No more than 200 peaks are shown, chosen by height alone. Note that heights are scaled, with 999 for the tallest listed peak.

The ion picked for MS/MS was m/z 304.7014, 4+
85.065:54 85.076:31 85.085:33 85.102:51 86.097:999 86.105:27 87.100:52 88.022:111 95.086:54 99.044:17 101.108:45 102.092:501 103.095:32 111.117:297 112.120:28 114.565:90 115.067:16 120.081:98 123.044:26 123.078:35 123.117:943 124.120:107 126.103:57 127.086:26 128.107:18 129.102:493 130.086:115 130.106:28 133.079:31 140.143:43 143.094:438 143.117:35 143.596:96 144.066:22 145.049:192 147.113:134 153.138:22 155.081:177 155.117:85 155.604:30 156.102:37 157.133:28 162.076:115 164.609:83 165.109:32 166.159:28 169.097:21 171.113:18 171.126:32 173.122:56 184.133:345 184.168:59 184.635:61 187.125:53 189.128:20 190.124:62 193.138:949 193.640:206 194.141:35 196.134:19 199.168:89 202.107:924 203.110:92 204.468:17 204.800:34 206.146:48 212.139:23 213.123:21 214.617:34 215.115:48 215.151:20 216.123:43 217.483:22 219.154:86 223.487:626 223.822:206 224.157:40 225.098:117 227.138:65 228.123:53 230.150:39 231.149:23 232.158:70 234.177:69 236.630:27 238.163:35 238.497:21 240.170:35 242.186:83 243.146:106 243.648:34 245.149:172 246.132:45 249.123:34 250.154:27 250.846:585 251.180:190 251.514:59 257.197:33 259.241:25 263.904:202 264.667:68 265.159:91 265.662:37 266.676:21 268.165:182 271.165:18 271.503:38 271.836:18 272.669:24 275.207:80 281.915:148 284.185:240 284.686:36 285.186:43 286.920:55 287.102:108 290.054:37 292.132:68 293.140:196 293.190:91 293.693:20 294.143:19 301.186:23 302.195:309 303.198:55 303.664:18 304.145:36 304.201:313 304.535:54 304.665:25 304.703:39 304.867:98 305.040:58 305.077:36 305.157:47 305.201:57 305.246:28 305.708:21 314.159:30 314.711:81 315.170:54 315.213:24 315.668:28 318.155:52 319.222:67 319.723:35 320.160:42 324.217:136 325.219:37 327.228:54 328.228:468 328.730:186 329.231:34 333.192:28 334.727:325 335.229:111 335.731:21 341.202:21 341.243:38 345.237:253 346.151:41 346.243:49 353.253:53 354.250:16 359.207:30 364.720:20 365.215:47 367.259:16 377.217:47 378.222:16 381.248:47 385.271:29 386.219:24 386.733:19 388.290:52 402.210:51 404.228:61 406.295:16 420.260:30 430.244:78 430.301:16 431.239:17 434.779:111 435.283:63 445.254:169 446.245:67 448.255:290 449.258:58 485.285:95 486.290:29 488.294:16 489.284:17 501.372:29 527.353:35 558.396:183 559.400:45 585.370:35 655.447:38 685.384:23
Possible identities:
  KTFALPGIIKK - 0.98
Molecular formula: C59H102N14O13 | Theoretical neutral mass: 1214.7751 Da | Precursor error: +1.2 ppm | Explained intensity: 20% | Backbone bonds with an ion: 9 of 10 | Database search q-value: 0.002 | Species: Homo sapiens | Measured neutral mass: 1214.776 Da | Residues whose order the peaks leave open: K1-T2
Ions assigned: 86.097 -> immonium L/I | 87.100 -> immonium L/I isotope | 101.108 -> a1 | 120.081 -> immonium F | 129.102 -> y1-H2O | 130.086 -> y1-NH3 | 130.106 -> y1-H2O isotope | 147.113 -> y1 | 212.139 -> b2-H2O | 213.123 -> b2-NH3 | 219.154 -> y6+++ | 230.150 -> b2 | 257.197 -> y2-H2O | 275.207 -> y2 | 328.228 -> y6++ | 328.730 -> y6++ isotope | 329.231 -> y6++ 2nd isotope | 359.207 -> b3-H2O | 377.217 -> b3 | 378.222 -> b3 isotope | 388.290 -> y3 | 420.260 -> a4 | 430.244 -> b4-H2O | 448.255 -> b4 | 449.258 -> b4 isotope | 501.372 -> y4 | 558.396 -> y5 | 559.400 -> y5 isotope | 655.447 -> y6

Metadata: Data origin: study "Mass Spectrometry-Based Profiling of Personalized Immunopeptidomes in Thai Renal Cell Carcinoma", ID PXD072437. The material is from Homo sapiens. Sample details: material: kidney tumour tissue; clinical group: renal cell carcinoma; extract: HLA class I immunopeptides (W6/32 immunoprecipitation); fraction: 4. Prep note: protease digestion skipped. For these measurements the instrument was Q Exactive HF.